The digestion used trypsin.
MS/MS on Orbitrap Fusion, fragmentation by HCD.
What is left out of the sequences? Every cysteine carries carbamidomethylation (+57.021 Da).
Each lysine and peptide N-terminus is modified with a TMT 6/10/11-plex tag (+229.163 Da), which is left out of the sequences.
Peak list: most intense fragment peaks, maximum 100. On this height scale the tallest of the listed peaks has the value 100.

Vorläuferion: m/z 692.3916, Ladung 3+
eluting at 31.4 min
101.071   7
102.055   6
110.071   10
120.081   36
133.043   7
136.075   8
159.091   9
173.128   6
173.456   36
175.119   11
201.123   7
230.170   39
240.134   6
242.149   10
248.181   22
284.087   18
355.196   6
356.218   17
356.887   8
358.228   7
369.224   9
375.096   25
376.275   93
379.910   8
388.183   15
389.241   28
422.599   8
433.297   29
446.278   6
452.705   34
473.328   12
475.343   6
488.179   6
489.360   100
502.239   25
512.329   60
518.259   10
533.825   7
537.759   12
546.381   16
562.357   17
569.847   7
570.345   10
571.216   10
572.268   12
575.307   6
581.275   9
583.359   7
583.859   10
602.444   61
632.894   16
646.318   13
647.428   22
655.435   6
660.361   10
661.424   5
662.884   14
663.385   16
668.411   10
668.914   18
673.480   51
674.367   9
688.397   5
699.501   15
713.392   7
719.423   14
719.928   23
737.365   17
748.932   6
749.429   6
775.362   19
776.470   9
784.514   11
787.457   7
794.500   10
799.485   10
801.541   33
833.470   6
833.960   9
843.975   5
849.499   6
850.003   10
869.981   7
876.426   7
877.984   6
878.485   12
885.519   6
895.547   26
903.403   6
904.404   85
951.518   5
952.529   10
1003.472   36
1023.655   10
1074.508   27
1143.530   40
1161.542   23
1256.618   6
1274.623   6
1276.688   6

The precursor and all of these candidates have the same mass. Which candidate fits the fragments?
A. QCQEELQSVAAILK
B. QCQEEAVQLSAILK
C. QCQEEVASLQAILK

QCQEEVASLQAILK, option C. Count the b and y ions that match: 9 for A, 10 for B and 14 for C.

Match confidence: almost certain, 99%
Peak annotations: Imm-Q = 101.071 | Imm-E = 102.055 | Imm-C(cam) = 133.043 | tag ion = 230.170 | b1 = 358.228 | y1 = 376.275 | y2 = 489.360 | b2 = 518.259 | y3 = 602.444 | b3 = 646.318 | y4 = 673.480 | b4 = 775.362 | y5-NH3 = 784.514 | y5 = 801.541 | b5 = 904.404 | b6 = 1003.472 | b7 = 1074.508 | b8-H2O = 1143.530 | b8 = 1161.542 | b9-H2O = 1256.618 | b9 = 1274.623